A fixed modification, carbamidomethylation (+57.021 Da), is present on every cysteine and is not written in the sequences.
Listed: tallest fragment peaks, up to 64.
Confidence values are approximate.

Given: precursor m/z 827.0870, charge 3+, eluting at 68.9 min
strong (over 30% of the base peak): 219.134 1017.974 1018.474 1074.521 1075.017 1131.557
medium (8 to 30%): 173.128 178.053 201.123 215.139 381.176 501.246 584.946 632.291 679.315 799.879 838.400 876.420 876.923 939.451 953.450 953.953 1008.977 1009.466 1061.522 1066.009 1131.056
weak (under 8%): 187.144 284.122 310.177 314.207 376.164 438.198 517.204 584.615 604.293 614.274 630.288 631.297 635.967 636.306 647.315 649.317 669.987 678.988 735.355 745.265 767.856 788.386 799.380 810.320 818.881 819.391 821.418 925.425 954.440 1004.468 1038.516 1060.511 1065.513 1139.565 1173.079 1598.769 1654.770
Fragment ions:
- y2, 219.134
- b4, 501.246
- b6, 735.355
- b14²⁺, 799.380
- b15, 1654.770
- b16²⁺, 876.420
- b18²⁺, 953.450
- b19²⁺, 1017.974
- b20²⁺, 1074.521
- b21²⁺, 1131.056
- y2-H2O, 201.123
- y3-H2O, 314.207
- b15-H2O²⁺, 818.881
- b19-H2O²⁺, 1008.977
- b19-NH3²⁺, 1009.466
- b20-H2O²⁺, 1065.513
- b20-NH3²⁺, 1066.009
- b22-NH3²⁺, 1173.079
- internal-EGP, 284.122
- internal-EGPP, 381.176
- b14²⁺+i, 799.879
- b16²⁺+i, 876.923
- b18²⁺+i, 953.953
- b19²⁺+i, 1018.474
- b20²⁺+i, 1075.017
- b21²⁺+i, 1131.557
Best candidate: GKWEPHTGHHTSLEGPPGEILTV
Posterior probability: 0.90
Modifications: none
Molecular formula: C111H167N31O34
Mass error: +4.0 ppm
Precursor neutral mass: 2478.239 Da
Residues whose order the peaks leave open: G1-E4, P5-H6, T7-E14, P17-G18, T22-V23

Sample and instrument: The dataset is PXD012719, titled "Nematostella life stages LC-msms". Sample species: Nematostella vectensis. Proteins were cut into peptides with trypsin. The instrument was Q Exactive, and the fragmentation method was HCD.